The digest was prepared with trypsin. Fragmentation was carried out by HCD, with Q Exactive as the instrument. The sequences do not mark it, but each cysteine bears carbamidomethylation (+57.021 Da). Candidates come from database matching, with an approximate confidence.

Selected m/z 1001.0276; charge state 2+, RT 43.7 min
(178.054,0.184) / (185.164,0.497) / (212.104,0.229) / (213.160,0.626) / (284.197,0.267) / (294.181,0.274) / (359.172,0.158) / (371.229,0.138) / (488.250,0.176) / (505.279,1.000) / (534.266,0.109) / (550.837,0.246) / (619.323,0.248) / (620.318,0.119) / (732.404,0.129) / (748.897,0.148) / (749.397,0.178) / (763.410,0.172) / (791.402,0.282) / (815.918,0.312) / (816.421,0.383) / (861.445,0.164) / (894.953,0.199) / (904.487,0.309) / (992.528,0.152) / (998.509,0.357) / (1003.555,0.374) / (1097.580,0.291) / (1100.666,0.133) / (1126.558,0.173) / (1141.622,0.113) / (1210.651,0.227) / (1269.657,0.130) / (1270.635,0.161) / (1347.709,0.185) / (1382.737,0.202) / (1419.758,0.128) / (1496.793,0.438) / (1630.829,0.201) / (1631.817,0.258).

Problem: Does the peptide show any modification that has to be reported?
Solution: No, there is none to report.

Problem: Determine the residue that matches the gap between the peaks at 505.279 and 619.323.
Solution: The step is 114.044; asparagine (N) has residue mass 114.043 and matches it.

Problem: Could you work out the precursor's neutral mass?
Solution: Using (m/z − 1.00728) × 2, the mass is 2000.041 Da.

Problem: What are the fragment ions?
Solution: 505.279 is y(4)+, 213.160 is b(2)+, 185.164 is a(2)+, 1496.793 is b(14)+, 816.421 is y(14)++ 13C, 1003.555 is b(10)+, 998.509 is y(8)+, 815.918 is y(14)++, 904.487 is b(9)+, 1097.580 is y(9)+, 791.402 is b(8)+, 294.181 is y(2)+, 284.197 is b(3)+, 619.323 is y(5)+, 212.104 is NP internal, 1210.651 is y(10)+, 1382.737 is b(13)+, 1630.829 is y(14)+, 894.953 is y(16)++, 1347.709 is y(11)+, 749.397 is b(14)++ 13C, 488.250 is y(4)-NH3+, 763.410 is a(8)+, 861.445 is y(7)+, 359.172 is PNF internal, 992.528 is prec-NH3++, 748.897 is b(14)++, 371.229 is b(4)+, 1269.657 is b(12)+, 732.404 is y(6)+, 534.266 is PDAHL internal

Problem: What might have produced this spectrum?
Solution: VLASPDAHLVHELNPNFK
Confidence: 0.99
Alternatives: none in contention

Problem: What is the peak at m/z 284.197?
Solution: Identity of m/z 284.197: b(3)+ - the first 3 residues (VLA), charge 1+.